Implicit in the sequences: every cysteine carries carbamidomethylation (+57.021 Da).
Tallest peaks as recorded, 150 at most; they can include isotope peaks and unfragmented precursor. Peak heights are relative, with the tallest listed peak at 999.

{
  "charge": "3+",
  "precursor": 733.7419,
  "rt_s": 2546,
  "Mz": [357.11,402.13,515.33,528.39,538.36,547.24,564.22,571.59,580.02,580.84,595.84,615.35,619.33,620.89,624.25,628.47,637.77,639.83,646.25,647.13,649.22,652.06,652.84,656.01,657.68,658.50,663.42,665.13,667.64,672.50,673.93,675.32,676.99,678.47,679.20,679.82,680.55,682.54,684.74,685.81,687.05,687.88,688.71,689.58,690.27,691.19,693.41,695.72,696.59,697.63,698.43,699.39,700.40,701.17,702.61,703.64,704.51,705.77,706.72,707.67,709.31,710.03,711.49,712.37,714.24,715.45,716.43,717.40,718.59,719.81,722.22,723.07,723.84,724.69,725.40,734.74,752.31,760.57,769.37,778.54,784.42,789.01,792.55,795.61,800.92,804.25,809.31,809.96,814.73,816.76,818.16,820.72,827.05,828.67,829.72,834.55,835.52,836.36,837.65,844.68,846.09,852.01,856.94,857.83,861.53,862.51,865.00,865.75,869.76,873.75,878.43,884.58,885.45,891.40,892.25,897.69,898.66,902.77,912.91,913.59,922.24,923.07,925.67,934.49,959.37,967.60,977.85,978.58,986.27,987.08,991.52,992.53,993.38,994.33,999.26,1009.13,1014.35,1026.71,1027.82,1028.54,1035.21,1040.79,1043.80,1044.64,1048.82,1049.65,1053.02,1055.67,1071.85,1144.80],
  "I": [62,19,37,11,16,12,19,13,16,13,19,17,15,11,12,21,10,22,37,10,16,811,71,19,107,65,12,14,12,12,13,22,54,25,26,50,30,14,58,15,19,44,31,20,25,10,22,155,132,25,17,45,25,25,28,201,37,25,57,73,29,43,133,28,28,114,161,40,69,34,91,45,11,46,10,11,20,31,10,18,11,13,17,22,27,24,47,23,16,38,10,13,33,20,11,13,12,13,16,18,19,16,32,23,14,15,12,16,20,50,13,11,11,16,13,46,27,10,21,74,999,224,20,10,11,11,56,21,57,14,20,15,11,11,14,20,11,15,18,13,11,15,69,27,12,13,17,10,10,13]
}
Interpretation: LDQPQNISIDKINQFLKGK
Conf.: confident, 99%
Elemental formula: C98H163N27O30 | Monoisotopic mass: 2198.2059 Da | Precursor mass error: -0.9 ppm | Share of listed intensity explained: 33% | Observed mass: 2198.204 Da
Annotation: 357.11 b3, 652.06 y11^2+ or y17-H2O^3+, 657.68 y17^3+, 695.72 y12^2+, 922.24 y16^2+

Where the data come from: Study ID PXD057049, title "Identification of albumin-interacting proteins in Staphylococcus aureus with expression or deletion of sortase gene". Sample from Staphylococcus aureus. Sample conditions: genotype: wild type; treatment: albumin bait; extract: albumin pull-down. Enzymatic digestion was performed using trypsin. The spectra come from LTQ Orbitrap Elite, and fragmentation was by CID. Fragment tolerance: 0.5 m/z.